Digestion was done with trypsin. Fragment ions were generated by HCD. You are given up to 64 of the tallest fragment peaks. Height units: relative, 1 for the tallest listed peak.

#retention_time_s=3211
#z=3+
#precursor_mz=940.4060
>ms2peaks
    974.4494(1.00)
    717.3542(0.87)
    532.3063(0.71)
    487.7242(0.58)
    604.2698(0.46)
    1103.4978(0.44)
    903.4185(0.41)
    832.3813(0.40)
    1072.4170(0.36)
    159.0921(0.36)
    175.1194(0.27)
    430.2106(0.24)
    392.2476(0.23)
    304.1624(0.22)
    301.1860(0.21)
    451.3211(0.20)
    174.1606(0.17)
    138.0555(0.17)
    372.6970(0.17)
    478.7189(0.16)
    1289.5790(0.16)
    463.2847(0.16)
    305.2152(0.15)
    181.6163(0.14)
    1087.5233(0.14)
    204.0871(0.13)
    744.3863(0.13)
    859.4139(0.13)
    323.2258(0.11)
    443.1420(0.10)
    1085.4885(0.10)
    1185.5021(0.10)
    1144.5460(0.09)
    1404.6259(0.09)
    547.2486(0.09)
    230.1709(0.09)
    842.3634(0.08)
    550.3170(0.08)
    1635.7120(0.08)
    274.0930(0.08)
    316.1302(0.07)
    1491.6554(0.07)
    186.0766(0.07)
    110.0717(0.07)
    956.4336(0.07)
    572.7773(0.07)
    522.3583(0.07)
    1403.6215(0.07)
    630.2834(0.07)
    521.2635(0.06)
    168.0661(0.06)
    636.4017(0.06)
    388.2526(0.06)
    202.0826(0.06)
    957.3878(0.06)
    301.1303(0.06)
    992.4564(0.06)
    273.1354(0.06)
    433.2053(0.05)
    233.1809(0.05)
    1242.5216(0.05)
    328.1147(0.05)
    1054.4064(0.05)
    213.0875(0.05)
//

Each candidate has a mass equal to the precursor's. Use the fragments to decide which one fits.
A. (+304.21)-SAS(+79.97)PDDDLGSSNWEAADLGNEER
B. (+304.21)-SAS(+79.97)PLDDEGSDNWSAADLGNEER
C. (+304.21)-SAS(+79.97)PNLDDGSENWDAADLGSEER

Final answer: A, (+304.21)-SAS(+79.97)PDDDLGSSNWEAADLGNEER.

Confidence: secure, 99%
Explained peaks: 159.0921 [imm W], 175.1194 [y1], 202.0826 [internal SN], 213.0875 [internal PD], 273.1354 [internal NW-CO], 301.1303 [internal NW], 304.1624 [y2], 305.2152 [intact tag], 316.1302 [internal WE], 328.1147 [internal PDD], 392.2476 [b1], 433.2053 [y3], 443.1420 [internal PDDD], 463.2847 [b2], 532.3063 [b3-H3PO4], 547.2486 [y4], 604.2698 [y5], 630.2834 [b3], 717.3542 [y6], 744.3863 [b5-H3PO4], 832.3813 [y7], 842.3634 [b5], 859.4139 [b6-H3PO4], 903.4185 [y8], 957.3878 [b6], 974.4494 [y9], 1054.4064 [b7-H2O], 1072.4170 [b7], 1085.4885 [y10-H2O], 1087.5233 [b8-H3PO4], 1103.4978 [y10], 1144.5460 [b9-H3PO4], 1185.5021 [b8], 1242.5216 [b9], 1289.5790 [y11], 1403.6215 [y12], 1404.6259 [y12 M+1]